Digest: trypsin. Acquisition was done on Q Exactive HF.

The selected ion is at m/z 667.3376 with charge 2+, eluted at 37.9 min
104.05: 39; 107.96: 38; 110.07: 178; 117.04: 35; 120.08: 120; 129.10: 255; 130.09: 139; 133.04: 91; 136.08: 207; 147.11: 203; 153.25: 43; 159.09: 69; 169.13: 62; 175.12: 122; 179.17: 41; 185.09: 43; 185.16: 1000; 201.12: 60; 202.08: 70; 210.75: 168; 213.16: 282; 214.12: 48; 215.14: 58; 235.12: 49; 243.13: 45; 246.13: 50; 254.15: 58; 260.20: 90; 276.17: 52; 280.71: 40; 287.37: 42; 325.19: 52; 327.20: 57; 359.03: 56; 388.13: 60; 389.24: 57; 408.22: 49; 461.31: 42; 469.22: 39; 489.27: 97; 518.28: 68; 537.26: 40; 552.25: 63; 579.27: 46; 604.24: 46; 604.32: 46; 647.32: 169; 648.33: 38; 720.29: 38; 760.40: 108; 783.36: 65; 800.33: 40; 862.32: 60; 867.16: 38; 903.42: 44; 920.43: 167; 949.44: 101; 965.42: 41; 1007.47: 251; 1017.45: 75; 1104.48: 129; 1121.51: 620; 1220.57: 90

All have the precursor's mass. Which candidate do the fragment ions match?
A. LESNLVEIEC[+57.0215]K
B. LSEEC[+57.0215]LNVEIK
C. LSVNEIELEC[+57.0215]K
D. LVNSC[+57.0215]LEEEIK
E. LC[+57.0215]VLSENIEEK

LVNSC[+57.0215]LEEEIK, choice D. Count the b and y ions that match: 3 for A, 5 for B, 4 for C, 12 for D and 3 for E.

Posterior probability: 0.99
Peaks accounted for: [(129.10, "y(1)-H2O"), (130.09, "y(1)-NH3"), (133.04, "immonium C(cam)"), (147.11, "y(1)"), (185.16, "a(2)"), (202.08, "internal NS"), (213.16, "b(2)"), (214.12, "internal VN"), (215.14, "internal LE-CO"), (243.13, "internal LE"), (260.20, "y(2)"), (327.20, "b(3)"), (388.13, "internal EEE"), (389.24, "y(3)"), (518.28, "y(4)"), (552.25, "y(9)-H2O++"), (647.32, "y(5)"), (760.40, "y(6)"), (903.42, "y(7)-NH3"), (920.43, "y(7)"), (1007.47, "y(8)"), (1104.48, "y(9)-NH3"), (1121.51, "y(9)"), (1220.57, "y(10)")]